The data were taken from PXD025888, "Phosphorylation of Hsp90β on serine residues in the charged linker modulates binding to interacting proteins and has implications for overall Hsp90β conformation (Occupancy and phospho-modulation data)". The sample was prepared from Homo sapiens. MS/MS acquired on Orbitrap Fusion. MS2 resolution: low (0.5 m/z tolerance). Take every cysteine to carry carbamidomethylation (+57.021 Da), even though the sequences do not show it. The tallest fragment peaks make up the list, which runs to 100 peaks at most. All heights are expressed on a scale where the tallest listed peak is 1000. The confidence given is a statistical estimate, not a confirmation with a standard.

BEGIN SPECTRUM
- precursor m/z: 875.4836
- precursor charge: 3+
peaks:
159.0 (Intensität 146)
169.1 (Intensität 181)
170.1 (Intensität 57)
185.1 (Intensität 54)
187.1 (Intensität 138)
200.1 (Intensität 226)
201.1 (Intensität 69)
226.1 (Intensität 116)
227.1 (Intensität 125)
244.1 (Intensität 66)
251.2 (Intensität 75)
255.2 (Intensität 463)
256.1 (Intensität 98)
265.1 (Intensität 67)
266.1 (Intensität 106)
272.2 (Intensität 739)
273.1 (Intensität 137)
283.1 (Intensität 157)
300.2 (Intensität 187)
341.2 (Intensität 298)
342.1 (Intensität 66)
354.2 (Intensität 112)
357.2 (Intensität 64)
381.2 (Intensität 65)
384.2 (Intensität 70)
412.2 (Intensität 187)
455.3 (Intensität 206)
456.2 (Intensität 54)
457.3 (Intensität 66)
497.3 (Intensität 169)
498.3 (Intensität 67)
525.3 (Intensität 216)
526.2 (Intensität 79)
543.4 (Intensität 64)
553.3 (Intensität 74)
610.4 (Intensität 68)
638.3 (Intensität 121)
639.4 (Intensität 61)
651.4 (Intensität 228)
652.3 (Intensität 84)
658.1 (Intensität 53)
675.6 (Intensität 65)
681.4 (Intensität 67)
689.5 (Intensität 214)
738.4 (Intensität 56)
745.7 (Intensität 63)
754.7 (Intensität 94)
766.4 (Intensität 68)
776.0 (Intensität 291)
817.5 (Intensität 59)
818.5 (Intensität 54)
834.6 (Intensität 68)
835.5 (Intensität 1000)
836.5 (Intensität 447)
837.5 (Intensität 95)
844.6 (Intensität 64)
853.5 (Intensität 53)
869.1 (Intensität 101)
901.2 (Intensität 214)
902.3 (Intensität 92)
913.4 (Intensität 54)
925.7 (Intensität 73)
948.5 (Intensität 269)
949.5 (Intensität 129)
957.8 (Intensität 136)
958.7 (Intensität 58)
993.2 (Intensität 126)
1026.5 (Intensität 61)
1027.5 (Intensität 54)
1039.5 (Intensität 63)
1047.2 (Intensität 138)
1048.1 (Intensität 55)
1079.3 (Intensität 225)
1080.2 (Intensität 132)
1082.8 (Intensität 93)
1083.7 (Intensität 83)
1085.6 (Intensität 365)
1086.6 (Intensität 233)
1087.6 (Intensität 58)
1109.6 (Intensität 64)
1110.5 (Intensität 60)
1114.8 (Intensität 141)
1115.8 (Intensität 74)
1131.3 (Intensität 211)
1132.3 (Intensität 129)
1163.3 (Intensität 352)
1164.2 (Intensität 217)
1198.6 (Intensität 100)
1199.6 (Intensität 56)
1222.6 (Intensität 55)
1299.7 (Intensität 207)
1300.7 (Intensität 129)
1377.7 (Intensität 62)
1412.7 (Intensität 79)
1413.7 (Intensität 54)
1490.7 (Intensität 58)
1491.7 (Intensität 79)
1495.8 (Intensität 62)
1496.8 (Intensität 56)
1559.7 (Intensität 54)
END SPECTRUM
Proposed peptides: {"WLPAGDALLQM[Oxidation]ITIHLPSPVTAQK[Label:13C(6)15N(2)]": "99%"}
Theoretical neutral mass: 2623.4287 Da; Precursor error: +0.1 ppm; Explained intensity: 55%; Cleavages seen: 20 of 23; From protein: Elongation factor 2 (EEF2, P13639); Location: 343-366; Protein's organism: Homo sapiens; Residues whose order the peaks leave open: W1-L2, P19-V20, Q23-K24
Fragment assignments: 835.5 [y_8]; 272.2 [a_2]; 836.5 [y_8 M+1]; 1085.6 [y_10]; 1163.3 [y_22(2+)]; 776.0 [y_22(3+)]; 948.5 [y_9]; 1086.6 [y_10 M+1]; 651.4 [y_6]; 1079.3 [y_20(2+)]; 525.3 [b_5]; 901.2 [y_16(2+)]; 1299.7 [y_12]; 455.3 [y_4]; 300.2 [b_2]; 497.3 [a_5]; 283.1 [y_2]; 159.0 [immonium W]; 1114.8 [y_21(2+)]; 957.8 [y_17(2+)]; 1300.7 [y_12 M+1]; 949.5 [y_9 M+1]; 993.2 [y_18(2+)]; 354.2 [y_3]; 266.1 [y_2-17]; 1198.6 [y_11]; 652.3 [y_6 M+1]; 526.2 [b_5 M+1]; 1412.7 [y_13]; 265.1 [y_2-18]; 844.6 [y_15(2+)]; 543.4 [y_10(2+)]; 817.5 [y_8-18]; 1199.6 [y_11 M+1]; 738.4 [y_7]; 456.2 [y_4 M+1]; 1413.7 [y_13 M+1]; 1559.7 [y_14]